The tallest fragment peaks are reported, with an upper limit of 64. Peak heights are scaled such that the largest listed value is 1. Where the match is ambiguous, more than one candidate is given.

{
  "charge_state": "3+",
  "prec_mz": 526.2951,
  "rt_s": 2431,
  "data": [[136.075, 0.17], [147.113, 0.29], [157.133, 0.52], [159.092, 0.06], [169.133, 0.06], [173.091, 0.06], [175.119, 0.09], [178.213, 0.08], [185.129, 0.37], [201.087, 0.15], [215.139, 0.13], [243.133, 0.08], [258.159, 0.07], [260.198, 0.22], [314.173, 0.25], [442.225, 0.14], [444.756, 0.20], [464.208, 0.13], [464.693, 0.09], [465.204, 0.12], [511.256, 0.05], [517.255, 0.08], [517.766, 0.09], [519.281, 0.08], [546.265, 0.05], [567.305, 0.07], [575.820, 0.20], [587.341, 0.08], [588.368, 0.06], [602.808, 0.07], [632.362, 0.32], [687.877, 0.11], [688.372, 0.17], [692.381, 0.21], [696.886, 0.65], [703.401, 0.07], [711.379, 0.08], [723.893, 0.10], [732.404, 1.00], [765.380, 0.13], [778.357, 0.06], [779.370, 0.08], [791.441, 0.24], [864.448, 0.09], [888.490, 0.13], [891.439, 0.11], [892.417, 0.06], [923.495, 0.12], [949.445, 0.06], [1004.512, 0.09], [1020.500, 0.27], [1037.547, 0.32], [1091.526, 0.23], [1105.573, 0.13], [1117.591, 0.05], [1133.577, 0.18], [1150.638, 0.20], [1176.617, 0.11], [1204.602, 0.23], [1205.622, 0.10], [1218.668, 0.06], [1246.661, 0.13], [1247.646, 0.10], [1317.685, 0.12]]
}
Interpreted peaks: none made
Top candidate: no confident match
Neutral mass: 1575.863 Da

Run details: The sample derives from Pyropia haitanensis. Conditions of this sample: material: thalli; treatment: hydrated (control). Protease: trypsin. Acquisition details: instrument Orbitrap Fusion Lumos, fragmentation HCD.